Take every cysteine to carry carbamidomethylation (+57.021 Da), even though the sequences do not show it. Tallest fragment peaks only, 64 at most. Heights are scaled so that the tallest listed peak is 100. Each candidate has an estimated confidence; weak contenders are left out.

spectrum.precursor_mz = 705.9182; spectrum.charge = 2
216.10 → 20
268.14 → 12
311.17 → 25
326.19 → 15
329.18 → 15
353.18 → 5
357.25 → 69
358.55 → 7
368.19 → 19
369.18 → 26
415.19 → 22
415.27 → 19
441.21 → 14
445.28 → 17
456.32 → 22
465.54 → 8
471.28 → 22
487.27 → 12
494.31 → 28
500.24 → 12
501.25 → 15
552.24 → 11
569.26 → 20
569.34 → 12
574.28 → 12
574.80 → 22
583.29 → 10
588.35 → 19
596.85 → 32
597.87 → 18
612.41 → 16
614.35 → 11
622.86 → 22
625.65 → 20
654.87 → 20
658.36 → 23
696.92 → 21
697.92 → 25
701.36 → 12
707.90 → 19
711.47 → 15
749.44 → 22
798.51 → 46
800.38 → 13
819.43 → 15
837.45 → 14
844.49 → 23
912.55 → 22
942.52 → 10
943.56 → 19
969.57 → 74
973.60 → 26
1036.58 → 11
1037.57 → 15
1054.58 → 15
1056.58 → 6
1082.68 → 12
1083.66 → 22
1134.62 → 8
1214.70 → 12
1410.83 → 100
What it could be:
- LSQIGNSVGVVLPK	confident
Mass error: -1.7 ppm | Source protein: SpoVT-AbrB family transcription factor, phd antitoxin (phd, A0A0H3CF14) | Protein positions: 6-19 | Taxon: Caulobacter vibrioides | Order taken from the database: L1-Q3, G9-V10, L12-K14
Explained peaks: b3-H2O at 311.17 | b3 at 329.18 | y3 at 357.25 | y4 at 456.32 | y12-H2O++ at 596.85 | y6 at 612.41 | y7 at 711.47 | y8 at 798.51 | y9 at 912.55 | y10 at 969.57 | b11-H2O at 1036.58 | b11 at 1054.58 | parent at 1410.83

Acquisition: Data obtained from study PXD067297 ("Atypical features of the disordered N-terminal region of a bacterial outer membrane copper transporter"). In terms of species, the sample is from Caulobacter vibrioides NA1000. Experimental condition: strain: NA1000; medium: PYE. The proteins underwent trypsin digestion. Measurements were performed with timsTOF Pro as the instrument.